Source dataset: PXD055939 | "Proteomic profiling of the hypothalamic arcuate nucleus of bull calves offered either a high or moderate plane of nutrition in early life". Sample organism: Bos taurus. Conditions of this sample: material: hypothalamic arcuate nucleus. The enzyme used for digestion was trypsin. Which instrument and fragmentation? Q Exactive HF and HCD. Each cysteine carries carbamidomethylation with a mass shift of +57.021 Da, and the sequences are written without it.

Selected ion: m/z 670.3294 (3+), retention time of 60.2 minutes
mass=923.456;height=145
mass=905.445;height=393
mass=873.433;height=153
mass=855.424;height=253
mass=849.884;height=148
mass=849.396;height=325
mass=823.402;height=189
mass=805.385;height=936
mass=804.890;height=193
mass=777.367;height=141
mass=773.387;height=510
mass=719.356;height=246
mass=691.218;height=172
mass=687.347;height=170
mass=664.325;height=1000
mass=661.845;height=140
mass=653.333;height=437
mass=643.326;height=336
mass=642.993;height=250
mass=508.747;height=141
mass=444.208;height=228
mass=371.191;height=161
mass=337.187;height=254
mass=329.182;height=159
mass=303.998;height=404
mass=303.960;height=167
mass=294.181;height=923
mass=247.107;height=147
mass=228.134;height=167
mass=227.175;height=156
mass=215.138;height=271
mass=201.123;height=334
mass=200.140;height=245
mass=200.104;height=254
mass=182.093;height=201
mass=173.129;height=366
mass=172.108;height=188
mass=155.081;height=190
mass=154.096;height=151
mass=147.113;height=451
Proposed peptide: QATVGDIN[Deamidated]TERP[Oxidation]GMLDFK (50%) / QATVGDIN[Deamidated]TERPGM[Oxidation]LDFK (15%) / other (35%)
Too few site-determining ions to place the modification firmly.
Observed mass: 2007.966 Da
Matched peaks (best match):
* 147.113 = y1
* 172.108 = a2
* 173.129 = internal TV-CO
* 182.093 = b2-H2O
* 200.104 = b2
* 201.123 = internal TV
* 294.181 = y2
* 329.182 = internal ATVG
* 653.333 = y5
* 664.325 = precursor-H2O^3
* 719.356 = y12^2
* 805.385 = y14^2
* 823.402 = y7
* 849.396 = b16-H2O^2
* 849.884 = b16-NH3^2
* 905.445 = y16^2